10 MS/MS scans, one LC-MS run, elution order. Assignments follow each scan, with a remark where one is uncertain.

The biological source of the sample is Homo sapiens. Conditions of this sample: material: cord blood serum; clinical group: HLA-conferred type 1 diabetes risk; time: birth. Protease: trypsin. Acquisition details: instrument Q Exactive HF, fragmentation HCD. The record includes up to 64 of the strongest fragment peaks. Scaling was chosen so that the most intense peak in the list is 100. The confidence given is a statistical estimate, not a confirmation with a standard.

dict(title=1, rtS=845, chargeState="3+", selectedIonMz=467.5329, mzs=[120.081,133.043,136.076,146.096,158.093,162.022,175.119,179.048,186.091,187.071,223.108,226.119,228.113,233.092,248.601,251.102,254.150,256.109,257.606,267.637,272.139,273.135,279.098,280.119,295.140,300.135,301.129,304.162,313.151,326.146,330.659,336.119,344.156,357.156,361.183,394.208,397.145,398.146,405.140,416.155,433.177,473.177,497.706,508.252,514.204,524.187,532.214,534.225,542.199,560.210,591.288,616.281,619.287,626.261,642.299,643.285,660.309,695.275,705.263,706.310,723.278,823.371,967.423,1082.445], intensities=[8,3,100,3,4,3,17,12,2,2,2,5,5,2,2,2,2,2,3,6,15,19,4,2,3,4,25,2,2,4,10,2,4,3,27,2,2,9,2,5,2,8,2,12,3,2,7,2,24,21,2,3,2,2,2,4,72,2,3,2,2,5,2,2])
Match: no confident match
Observed mass: 1399.577 Da

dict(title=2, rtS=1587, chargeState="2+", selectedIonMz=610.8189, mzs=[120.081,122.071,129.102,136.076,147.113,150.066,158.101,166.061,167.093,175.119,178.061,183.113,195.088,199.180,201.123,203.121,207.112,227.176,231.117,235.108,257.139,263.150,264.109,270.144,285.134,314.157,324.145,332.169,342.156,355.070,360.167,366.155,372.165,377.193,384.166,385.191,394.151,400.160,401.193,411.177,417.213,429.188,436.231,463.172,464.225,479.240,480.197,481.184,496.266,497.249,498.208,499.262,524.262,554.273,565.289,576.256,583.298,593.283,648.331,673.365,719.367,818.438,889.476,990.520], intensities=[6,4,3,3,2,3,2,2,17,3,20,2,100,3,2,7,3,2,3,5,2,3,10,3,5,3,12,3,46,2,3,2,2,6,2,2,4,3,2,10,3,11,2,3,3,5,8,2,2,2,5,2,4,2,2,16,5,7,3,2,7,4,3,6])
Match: MVTAVAS[Formyl]ALSSR
Conf.: very low, 15%
Alternatives: MVTAVASALS[Formyl]SR [very low, 10%]; MVTAVASALSS[Formyl]R [very low, 10%]; anything else [medium, 65%]
Same sequence; the site is what is uncertain.
Observed mass: 1219.623 Da
Peaks accounted for (first sequence): 719.367 y7, 203.121 a2, 990.520 y10, 818.438 y8, 175.119 y1, 648.331 y6, 332.169 b3, 314.157 b3-H2O, 231.117 b2, 889.476 y9, 436.231 y9-H2O²⁺, 385.191 b4-H2O

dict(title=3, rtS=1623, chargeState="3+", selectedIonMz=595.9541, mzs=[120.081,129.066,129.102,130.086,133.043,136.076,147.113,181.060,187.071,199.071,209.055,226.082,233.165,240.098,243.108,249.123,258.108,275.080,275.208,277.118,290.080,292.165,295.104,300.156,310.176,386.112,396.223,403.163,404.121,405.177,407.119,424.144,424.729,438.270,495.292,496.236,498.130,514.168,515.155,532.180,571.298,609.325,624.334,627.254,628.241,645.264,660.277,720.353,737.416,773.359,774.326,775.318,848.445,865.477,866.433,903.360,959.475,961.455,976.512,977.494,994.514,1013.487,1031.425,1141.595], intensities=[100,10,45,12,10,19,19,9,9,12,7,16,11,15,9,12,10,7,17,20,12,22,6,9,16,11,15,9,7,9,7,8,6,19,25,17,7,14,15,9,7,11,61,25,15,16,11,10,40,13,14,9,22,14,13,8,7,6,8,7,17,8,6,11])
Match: unknown
Observed mass: 1784.840 Da

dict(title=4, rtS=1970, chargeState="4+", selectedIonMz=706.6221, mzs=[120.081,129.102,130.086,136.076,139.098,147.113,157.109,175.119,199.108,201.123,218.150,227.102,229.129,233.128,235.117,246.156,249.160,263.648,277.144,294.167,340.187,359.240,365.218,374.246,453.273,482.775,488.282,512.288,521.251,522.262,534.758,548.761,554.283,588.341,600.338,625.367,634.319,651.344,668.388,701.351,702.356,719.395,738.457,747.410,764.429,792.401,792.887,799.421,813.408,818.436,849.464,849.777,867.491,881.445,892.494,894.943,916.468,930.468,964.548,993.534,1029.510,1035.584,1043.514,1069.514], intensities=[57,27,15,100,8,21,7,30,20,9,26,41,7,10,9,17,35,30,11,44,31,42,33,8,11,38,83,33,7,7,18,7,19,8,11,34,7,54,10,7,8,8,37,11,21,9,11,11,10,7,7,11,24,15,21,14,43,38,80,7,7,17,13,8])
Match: YLYEIARRHP[Oxidation]YFYAPELLFFAK
Conf.: low, 50%
Alternatives: YLYEIARRH[Oxidation]PYFYAPELLFFAK [very low, 20%]; anything else [very low, 30%]
Same sequence; the site is what is uncertain.
Observed mass: 2822.459 Da
Peaks accounted for (first sequence): 136.076 imm(Y), 964.548 y8, 120.081 imm(F), 294.167 internal RH, 227.102 internal PE, 930.468 b14²⁺, 482.775 y8²⁺, 738.457 y6, 249.160 a2, 625.367 y5, 365.218 y3, 512.288 y4, 340.187 internal PEL, 129.102 y1-H2O, 218.150 y2, 867.491 y7, 147.113 y1, 199.108 internal PE-CO, 1035.584 y9, 130.086 y1-NH3, 894.943 b13²⁺, 1043.514 b16²⁺, 849.777 y20³⁺, 600.338 internal PELLF, 747.410 internal PELLFF, 453.273 internal PELL, 813.408 b12²⁺, 201.123 y2-NH3, 374.246 internal LLF, 702.356 precursor-NH3⁴⁺

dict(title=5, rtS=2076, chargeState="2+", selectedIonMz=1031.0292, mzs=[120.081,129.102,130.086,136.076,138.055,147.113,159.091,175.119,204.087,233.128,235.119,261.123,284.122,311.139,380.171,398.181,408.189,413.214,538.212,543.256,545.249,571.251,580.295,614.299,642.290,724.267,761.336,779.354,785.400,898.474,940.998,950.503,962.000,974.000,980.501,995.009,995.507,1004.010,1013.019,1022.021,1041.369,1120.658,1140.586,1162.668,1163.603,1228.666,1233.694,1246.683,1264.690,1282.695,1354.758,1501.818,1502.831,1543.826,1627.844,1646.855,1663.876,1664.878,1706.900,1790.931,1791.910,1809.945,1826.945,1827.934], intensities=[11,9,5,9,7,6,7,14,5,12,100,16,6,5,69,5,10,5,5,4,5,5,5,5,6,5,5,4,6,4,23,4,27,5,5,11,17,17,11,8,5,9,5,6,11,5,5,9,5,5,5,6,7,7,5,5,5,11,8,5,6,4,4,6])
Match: HPYFYAPELLFFAK[Hex]R
Conf.: low, 40%
Alternatives: anything else [low, 60%]
Observed mass: 2060.044 Da
Peaks accounted for: 235.119 b2, 380.171 b3-H2O, 261.123 internal PY, 175.119 y1, 233.128 internal PY-CO, 120.081 imm(F), 408.189 internal PYF, 136.076 imm(Y), 1022.021 precursor-H2O²⁺, 1827.934 y13 iso1, 642.290 internal PYFYA, 398.181 b3, 1282.695 y9, 761.336 b6-H2O, 1646.855 y12-NH3, 571.251 internal PYFY, 311.139 internal YF, 545.249 b4, 1663.876 y12, 1264.690 y9-H2O, 1826.945 y13, 779.354 b6

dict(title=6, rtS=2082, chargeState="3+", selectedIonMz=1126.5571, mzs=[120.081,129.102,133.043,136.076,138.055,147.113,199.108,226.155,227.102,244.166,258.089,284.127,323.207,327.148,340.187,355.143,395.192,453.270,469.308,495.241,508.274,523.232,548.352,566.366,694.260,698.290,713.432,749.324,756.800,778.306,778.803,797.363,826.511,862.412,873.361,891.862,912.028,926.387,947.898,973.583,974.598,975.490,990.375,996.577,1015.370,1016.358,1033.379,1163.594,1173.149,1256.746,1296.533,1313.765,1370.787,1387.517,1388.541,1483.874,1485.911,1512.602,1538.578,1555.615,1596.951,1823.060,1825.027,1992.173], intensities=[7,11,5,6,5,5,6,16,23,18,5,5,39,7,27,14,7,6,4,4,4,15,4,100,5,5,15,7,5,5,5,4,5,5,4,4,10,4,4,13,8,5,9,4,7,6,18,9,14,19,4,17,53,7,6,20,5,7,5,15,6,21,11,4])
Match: [Carbamyl]-SC[Carbamidomethyl]DKTHTC[Carbamidomethyl]PPC[Carbamidomethyl]PAPELLGGPSVFLFPPKPK
Conf.: medium, 80%
Alternatives: SC[Carbamidomethyl]DK[Carbamyl]THTC[Carbamidomethyl]PPC[Carbamidomethyl]PAPELLGGPSVFLFPPKPK [very low, 5%]
Same sequence; the site is what is uncertain.
Observed mass: 3376.649 Da
Peaks accounted for (first sequence): 566.366 y5, 1370.787 y13, 323.207 internal PPK, 340.187 internal PEL, 227.102 internal PE, 1823.060 y17, 1483.874 y14, 1256.746 y11, 244.166 y2, 1033.379 b8, 1313.765 y12, 226.155 y2-H2O, 713.432 y6, 523.232 internal PPC[Carbamidomethyl]PA, 1555.615 b13, 355.143 internal C[Carbamidomethyl]PP, 1173.149 y22²⁺, 973.583 y8, 129.102 y1-H2O, 912.028 y17²⁺, 1387.517 b11, 395.192 internal PAPE, 1015.370 b8-H2O, 120.081 imm(F), 1016.358 b8-NH3, 1596.951 y15, 199.108 internal PE-CO, 453.270 internal PELL, 258.089 internal C[Carbamidomethyl]P, 778.803 b13²⁺ iso1, 1538.578 b13-NH3, 826.511 y7, 147.113 y1, 778.306 b13²⁺, 133.043 imm(C(cam)), 694.260 b11²⁺, 469.308 y4, 508.274 internal PAPEL, 873.361 b7, 947.898 b16²⁺

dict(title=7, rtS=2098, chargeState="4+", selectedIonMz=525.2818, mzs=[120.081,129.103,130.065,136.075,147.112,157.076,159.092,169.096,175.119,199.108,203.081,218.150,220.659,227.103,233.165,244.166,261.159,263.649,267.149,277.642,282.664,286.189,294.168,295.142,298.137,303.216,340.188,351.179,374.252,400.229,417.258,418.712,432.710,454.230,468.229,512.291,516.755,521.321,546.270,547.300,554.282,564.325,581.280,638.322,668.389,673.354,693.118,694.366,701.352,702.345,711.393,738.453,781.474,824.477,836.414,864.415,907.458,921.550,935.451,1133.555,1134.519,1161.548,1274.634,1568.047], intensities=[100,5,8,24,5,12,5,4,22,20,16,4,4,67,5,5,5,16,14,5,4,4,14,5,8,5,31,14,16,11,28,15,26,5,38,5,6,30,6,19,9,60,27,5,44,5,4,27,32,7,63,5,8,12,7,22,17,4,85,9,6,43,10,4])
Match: RHPYFYAPELLFFAK[Carbamyl]R
Conf.: fairly high, 85%
Alternatives: anything else [very low, 15%]
Modifications: carbamylation on K15
Observed mass: 2097.098 Da
Peaks accounted for: 120.081 imm(F), 935.451 b7, 227.103 internal PE, 711.393 y5, 564.325 y4, 1161.548 b9, 468.229 b7²⁺, 701.352 b5, 340.188 internal PEL, 417.258 y3, 694.366 b11²⁺, 581.280 b9²⁺, 432.710 b6²⁺, 136.075 imm(Y), 864.415 b6, 175.119 y1, 199.108 internal PE-CO, 547.300 y4-NH3, 907.458 a7, 294.168 b2, 351.179 b5²⁺, 267.149 internal FF-CO, 824.477 y6, 400.229 y3-NH3, 1274.634 b10, 554.282 b4, 1133.555 a9, 298.137 internal APE, 516.755 b8²⁺, 233.165 internal LF-CO, 277.642 b4²⁺, 261.159 internal LF, 673.354 a5, 295.142 internal FF, 282.664 y4²⁺, 169.096 internal AP

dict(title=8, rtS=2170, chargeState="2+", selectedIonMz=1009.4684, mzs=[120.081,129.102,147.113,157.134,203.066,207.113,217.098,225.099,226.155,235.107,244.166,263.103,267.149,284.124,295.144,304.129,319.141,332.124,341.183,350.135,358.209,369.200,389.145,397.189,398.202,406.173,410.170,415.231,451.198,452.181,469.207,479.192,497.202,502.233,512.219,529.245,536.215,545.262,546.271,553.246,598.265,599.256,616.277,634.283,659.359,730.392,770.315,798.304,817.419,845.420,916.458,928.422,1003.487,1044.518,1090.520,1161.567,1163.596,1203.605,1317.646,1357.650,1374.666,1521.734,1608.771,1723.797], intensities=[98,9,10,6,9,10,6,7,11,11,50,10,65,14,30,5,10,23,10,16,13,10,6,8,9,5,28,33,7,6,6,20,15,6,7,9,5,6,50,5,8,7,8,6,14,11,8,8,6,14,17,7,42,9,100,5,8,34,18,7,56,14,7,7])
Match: FFDSFGNLSSAS[Formyl]AIMGNPK
Conf.: fairly high, 90%
Alternatives: nothing close
Modifications: formylation on S12
Observed mass: 2016.922 Da
Peaks accounted for: 1090.520 y11, 120.081 imm(F), 267.149 a2, 1374.666 y14, 244.166 y2, 546.271 y5, 1003.487 y10, 1203.605 y12, 415.231 y4, 295.144 b2, 410.170 b3, 332.124 internal FDS-H2O, 479.192 b4-H2O, 1317.646 y13, 916.458 y9, 350.135 internal FDS, 497.202 b4, 659.359 y6, 1521.734 y15, 845.420 y8, 358.209 y3, 226.155 y2-H2O, 235.107 internal SF, 730.392 y7, 207.113 internal SF-CO, 147.113 y1, 263.103 internal FD, 319.141 internal FGN, 341.183 y3-NH3, 129.102 y1-H2O, 398.202 y4-NH3, 529.245 y5-NH3, 203.066 internal DS, 798.304 b7-NH3, 1357.650 y14-NH3, 928.422 b8, 1723.797 y17, 1608.771 y16, 469.207 a4, 217.098 internal SF-H2O, 406.173 internal SFGN

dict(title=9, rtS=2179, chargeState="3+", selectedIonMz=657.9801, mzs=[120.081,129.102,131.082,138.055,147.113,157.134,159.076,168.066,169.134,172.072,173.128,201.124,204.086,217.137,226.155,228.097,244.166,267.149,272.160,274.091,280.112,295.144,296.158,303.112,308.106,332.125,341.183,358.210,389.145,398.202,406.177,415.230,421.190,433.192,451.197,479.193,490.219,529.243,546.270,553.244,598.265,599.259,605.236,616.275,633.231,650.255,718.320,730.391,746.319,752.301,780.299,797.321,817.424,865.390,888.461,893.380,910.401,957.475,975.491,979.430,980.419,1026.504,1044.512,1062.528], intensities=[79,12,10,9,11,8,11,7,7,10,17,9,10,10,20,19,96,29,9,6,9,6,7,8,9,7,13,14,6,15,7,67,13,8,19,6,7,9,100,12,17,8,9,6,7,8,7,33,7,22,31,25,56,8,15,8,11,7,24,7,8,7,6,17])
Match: FFD[Dehydrated]SFGNLSSASAIMGNPK
Conf.: low, 60%
Alternatives: FFDS[Dehydrated]FGNLSSASAIMGNPK [very low, 20%]; anything else [very low, 20%]
Same sequence; the site is what is uncertain.
Observed mass: 1970.918 Da
Peaks accounted for (first sequence): 546.270 y5, 244.166 y2, 120.081 imm(F), 415.230 y4, 817.424 y8, 730.391 y7, 780.299 b7-NH3, 267.149 a2, 797.321 b7, 975.491 y10, 226.155 y2-H2O, 451.197 a4, 1062.528 y11, 173.128 internal LS-CO, 888.461 y9, 398.202 y4-NH3, 358.210 y3, 341.183 y3-NH3, 129.102 y1-H2O, 147.113 y1, 159.076 internal SA, 910.401 b8, 131.082 internal SA-CO, 172.072 internal GN, 529.243 y5-NH3, 201.124 internal LS, 272.160 internal SAI, 303.112 internal MGN, 893.380 b8-NH3, 980.419 b9-NH3, 979.430 b9-H2O, 957.475 y10-H2O, 332.125 internal FD[Dehydrated]S, 295.144 b2, 479.193 b4, 389.145 internal D[Dehydrated]SFG, 1044.512 y11-H2O

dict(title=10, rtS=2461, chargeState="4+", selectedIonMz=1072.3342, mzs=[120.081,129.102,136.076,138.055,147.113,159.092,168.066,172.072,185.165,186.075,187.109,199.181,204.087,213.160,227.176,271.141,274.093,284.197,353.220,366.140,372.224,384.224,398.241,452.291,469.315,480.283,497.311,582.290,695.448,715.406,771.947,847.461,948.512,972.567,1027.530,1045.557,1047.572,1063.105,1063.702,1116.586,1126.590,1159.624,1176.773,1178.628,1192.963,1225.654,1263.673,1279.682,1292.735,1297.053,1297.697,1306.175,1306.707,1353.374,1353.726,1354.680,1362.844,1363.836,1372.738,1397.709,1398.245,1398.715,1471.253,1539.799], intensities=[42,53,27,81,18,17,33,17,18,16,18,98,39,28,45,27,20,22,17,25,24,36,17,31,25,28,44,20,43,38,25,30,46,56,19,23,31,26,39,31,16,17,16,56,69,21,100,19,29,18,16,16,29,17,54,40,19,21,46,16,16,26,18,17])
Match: LLGNVLVTVLAIHFGKEFTPEVQASWQKMVTGVASALSSR via the M+2 peak
Conf.: fairly high, 90%
Alternatives: nothing close
Modifications: none
Observed mass: 4285.308 Da (M+2 peak)
Peaks accounted for: 199.181 a2, 1178.628 y12, 948.512 y10, 227.176 b2, 497.311 b5, 120.081 imm(F), 384.224 internal LGNV, 1047.572 y11, 1116.586 y21²⁺, 847.461 y9, 1306.707 y13, 480.283 b5-NH3, 271.141 internal GNV, 469.315 a5, 284.197 b3, 1225.654 y34³⁺, 1471.253 y27²⁺, 398.241 b4, 1353.374 y38³⁺, 159.092 imm(W), 1539.799 y28²⁺, 1397.709 y26²⁺